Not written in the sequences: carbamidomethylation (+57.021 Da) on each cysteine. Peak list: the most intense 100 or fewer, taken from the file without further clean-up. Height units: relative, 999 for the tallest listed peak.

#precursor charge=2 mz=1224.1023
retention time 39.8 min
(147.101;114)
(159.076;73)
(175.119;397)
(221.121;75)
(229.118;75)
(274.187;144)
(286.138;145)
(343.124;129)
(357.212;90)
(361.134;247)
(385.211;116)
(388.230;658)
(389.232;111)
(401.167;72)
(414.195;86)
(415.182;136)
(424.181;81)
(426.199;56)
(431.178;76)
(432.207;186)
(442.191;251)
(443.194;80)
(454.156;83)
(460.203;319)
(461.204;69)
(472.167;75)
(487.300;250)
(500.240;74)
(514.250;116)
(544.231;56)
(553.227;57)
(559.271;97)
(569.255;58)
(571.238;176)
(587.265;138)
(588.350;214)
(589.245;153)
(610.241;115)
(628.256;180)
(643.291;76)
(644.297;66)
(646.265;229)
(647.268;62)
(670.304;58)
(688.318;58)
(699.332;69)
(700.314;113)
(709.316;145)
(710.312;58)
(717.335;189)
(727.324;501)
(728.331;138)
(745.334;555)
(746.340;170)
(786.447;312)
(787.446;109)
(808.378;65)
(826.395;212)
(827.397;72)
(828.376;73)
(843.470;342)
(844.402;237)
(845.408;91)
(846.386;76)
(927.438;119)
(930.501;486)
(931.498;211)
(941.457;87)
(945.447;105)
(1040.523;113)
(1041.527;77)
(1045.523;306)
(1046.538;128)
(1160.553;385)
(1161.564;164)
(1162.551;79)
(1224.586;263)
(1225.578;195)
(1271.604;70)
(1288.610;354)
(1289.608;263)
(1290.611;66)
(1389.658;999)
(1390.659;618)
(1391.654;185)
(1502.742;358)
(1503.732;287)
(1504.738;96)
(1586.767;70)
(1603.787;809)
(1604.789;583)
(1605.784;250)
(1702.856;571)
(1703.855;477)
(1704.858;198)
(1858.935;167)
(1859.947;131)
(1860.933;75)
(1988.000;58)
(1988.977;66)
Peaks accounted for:
- 175.119: y1
- 274.187: y2
- 388.230: y3
- 487.300: y4
- 588.350: y5
- 786.447: y7
- 843.470: y8
- 930.501: y9
- 1045.523: y10
- 1160.553: y11
- 1288.610: y12
- 1389.658: y13
- 1502.742: y14
- 1603.787: y15
- 1702.856: y16
- 1858.935: y18
- 1988.000: y19
- 159.076: b2
- 361.134: b4
- 460.203: b5
- 589.245: b6
- 646.265: b7
- 745.334: b8
- 844.402: b9
- 945.447: b10
- 1586.767: y15-NH3
- 343.124: b4-H2O
- 442.191: b5-H2O
- 571.238: b6-H2O
- 628.256: b7-H2O
- 727.324: b8-H2O
- 826.395: b9-H2O
- 927.438: b10-H2O
- 1040.523: b11-H2O
- 432.207: a5
- 717.335: a8
- 229.118: VE internal
- 286.138: VEG internal
- 357.212: GVVT internal
- 385.211: VEGV internal
- 401.167: DVEG internal
- 431.178: SDVE internal
- 389.232: y3 M+1
- 443.194: b5-H2O M+1
- 461.204: b5 M+1
- 647.268: b7 M+1
- 728.331: b8-H2O M+1
- 746.340: b8 M+1
- 787.446: y7 M+1
- 827.397: b9-H2O M+1
- 845.408: b9 M+1
- 931.498: y9 M+1
- 1041.527: b11-H2O M+1
- 1161.564: y11 M+1
- 1289.608: y12 M+1
- 1290.611: y12 M+2
- 1390.659: y13 M+1
- 1391.654: y13 M+2
- 1503.732: y14 M+1
- 1504.738: y14 M+2
- 1604.789: y15 M+1
- 1605.784: y15 M+2
- 1703.855: y16 M+1
- 1704.858: y16 M+2
- 1859.947: y18 M+1
Proposed peptide: GTSDVEGVVTLTQDDSGPTTVNVR
Est. probability: 0.99
PTMs: none | Molecular formula: C100H167N29O42 | Monoisotopic mass: 2446.1823 Da | Backbone bonds with an ion: 20 of 23 | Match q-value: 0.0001 | Residues the ladder does not order: G1-T2, S3-D4, P18-T19

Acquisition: This one is from Arabidopsis thaliana. Conditions of this sample: material: anthers; time: flower stage 12-15; genotype: QQS overexpression (35S:QQS-GFP); extract: anti-GFP immunoprecipitation. Proteins were proteolysed with trypsin. Fragmentation: HCD; instrument: LTQ.